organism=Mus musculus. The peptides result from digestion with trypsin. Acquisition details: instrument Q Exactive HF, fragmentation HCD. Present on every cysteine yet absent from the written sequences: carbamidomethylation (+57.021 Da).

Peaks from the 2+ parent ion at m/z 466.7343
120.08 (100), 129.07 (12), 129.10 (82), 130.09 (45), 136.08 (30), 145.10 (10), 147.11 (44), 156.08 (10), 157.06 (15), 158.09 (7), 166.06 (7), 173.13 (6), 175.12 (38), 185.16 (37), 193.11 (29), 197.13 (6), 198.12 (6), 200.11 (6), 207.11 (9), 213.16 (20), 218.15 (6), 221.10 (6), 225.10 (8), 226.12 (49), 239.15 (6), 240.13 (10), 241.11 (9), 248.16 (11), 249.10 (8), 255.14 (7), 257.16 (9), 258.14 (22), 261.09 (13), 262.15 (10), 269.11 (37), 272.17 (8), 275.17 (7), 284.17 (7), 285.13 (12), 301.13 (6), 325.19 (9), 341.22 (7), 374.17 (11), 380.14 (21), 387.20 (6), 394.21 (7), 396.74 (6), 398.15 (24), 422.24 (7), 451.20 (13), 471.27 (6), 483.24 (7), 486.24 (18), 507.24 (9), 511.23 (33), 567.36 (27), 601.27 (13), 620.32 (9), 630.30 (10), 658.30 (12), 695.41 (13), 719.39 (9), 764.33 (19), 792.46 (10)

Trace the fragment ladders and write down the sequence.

In neutral form, the 2+ precursor at m/z 466.7343 has a mass of 931.454 Da.

y series | from C-terminus | start H2O + H+ (19.018):
y1 147.11: +128.09 = K
y2 275.17: +128.06 = Q
y3 422.24: +147.07 = F
MH+ - last y ion: 510.22 = an unassigned stretch

b series, reading in from the N-terminus, initial value a proton (1.007):
b2 269.11: +268.10 = a gap that fits H + M (order open)
b3 398.15: +129.04 = E
b4 511.23: +113.08 = L/I
b5 658.30: +147.07 = F
Interval from the last b ion to the full peptide (MH+ less H2O): 256.15 = a gap that fits K + Q (order open)

What the steps support is [gap 268.10]ELFQK; they leave the rest open. Mass does not tell L from I, so L stands for either.

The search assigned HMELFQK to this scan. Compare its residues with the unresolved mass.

- HM: calculated 268.099, observed 268.10
Its calculated mass is 931.459 Da, and the precursor gives 931.454.

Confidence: near certain
Fragment assignments: y1 = 147.11, y2 = 275.17, y3 = 422.24, b2 = 269.11, b3 = 398.15, b4 = 511.23, b5 = 658.30, y1-18 = 129.10, y1-17 = 130.09, y2-17 = 258.14, b3-18 = 380.14, a2 = 241.11, a4 = 483.24, a5 = 630.30, internal MEL = 374.17, imm(F) = 120.08